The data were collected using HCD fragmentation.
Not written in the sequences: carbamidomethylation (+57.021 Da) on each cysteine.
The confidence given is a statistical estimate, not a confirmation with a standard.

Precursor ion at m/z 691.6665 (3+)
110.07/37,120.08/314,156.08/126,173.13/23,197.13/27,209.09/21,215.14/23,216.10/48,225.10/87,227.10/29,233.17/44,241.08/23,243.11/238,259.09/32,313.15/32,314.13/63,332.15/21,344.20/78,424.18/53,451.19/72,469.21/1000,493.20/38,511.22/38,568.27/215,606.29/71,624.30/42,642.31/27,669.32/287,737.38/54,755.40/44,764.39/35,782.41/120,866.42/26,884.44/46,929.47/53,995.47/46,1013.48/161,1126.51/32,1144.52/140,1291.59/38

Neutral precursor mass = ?
2071.978 Da, calculated as (m/z − 1.00728) × 3.

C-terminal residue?
Histidine, H.

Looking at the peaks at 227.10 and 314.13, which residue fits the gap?
The gap amounts to 87.03; the matching residue is serine (S) at residue mass 87.03.

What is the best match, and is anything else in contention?
EPSQSLLEEMFLTVPESH (99%)

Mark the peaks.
{"156.08": "y(1)+", "243.11": "y(2)+", "469.21": "y(4)+", "568.27": "y(5)+", "669.32": "y(6)+", "782.41": "y(7)+", "929.47": "y(8)+", "227.10": "b(2)+", "314.13": "b(3)+", "642.31": "b(6)+", "755.40": "b(7)+", "884.44": "b(8)+", "1013.48": "b(9)+", "1144.52": "b(10)+", "1291.59": "b(11)+", "225.10": "y(2)-H2O+", "451.19": "y(4)-H2O+", "764.39": "y(7)-H2O+", "209.09": "b(2)-H2O+", "424.18": "b(4)-H2O+", "511.22": "b(5)-H2O+", "624.30": "b(6)-H2O+", "737.38": "b(7)-H2O+", "866.42": "b(8)-H2O+", "995.47": "b(9)-H2O+", "1126.51": "b(10)-H2O+", "197.13": "VP internal", "215.14": "LT internal", "216.10": "SQ internal", "241.08": "EE-H2O internal", "259.09": "EE internal", "313.15": "PSQ internal", "110.07": "immonium H", "120.08": "immonium F"}

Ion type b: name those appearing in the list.
b2, b3, b6, b7, b8, b9, b10 and b11.

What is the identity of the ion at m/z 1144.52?
Assignment for m/z 1144.52: b(10)+, i.e. the first 10 residues (EPSQSLLEEM), charge 1+.